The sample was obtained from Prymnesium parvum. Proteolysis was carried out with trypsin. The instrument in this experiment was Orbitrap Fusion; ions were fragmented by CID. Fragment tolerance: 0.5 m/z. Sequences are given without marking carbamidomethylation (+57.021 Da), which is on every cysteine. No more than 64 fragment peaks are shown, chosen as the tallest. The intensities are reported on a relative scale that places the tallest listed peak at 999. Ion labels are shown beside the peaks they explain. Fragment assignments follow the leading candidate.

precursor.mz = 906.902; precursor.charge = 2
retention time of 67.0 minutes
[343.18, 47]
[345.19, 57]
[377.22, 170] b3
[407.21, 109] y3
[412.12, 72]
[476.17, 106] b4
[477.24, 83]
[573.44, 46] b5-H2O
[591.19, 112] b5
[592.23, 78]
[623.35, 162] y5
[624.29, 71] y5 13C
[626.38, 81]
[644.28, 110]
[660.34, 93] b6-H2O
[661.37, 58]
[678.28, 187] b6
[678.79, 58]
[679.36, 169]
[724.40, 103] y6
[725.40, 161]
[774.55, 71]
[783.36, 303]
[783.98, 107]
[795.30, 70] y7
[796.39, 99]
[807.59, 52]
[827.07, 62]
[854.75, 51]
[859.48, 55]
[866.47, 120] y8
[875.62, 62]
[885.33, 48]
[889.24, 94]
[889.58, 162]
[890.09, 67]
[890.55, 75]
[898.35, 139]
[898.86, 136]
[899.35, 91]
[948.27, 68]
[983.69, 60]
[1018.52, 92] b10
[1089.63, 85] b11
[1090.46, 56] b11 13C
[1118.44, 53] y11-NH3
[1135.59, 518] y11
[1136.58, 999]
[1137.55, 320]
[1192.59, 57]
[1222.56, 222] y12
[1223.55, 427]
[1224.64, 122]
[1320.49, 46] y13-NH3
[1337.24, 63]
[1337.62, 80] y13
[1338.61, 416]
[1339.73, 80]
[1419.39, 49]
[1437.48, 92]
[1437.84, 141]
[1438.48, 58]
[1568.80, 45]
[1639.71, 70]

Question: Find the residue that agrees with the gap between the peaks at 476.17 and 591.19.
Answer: It works out to 115.02, which fits aspartate (D) (residue mass 115.03).

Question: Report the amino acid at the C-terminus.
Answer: Arginine, written R.

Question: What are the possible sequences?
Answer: TFQVDSPGDAATSETMR
How sure: very strong
Lower-ranked matches: none found

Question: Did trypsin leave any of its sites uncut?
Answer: None.

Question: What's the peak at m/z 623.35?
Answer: m/z 623.35: y5, the last 5 residues (SETMR), charge 1+.

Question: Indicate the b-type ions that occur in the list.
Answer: b3, b4, b5, b6, b10 and b11.